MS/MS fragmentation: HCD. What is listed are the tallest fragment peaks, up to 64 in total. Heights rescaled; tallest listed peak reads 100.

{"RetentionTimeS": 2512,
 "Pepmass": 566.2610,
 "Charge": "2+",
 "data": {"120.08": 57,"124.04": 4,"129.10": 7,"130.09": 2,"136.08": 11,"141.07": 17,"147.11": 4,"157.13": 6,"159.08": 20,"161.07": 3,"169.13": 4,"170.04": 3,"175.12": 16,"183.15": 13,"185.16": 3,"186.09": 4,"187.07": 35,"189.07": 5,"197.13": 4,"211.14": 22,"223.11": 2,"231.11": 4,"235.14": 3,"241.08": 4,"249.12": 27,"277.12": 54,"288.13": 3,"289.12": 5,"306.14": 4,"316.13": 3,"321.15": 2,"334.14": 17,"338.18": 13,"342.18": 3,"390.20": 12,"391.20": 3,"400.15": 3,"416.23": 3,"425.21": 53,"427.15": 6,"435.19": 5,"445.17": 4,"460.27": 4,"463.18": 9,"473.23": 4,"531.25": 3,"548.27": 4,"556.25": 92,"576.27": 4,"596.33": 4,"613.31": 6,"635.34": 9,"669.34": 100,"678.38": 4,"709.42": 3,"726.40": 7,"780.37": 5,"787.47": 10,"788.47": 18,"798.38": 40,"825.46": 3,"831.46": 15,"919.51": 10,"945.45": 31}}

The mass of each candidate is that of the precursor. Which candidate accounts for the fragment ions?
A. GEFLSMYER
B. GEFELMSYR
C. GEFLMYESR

Candidate B. Count the b and y ions that match: 6 for A, 12 for B and 6 for C.

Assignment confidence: secure, 99%
Fragment matches: 175.12 = y1, 338.18 = y2, 425.21 = y3, 556.25 = y4, 669.34 = y5, 798.38 = y6, 945.45 = y7, 473.23 = y7²⁺, 187.07 = b2, 334.14 = b3, 463.18 = b4, 576.27 = b5, 321.15 = y2-NH3, 780.37 = y6-H2O, 316.13 = b3-H2O, 445.17 = b4-H2O, 159.08 = a2, 306.14 = a3, 435.19 = a4, 548.27 = a5, 249.12 = EF-CO internal, 277.12 = EF internal, 390.20 = FEL internal, 120.08 = Imm-F, 136.08 = Imm-Y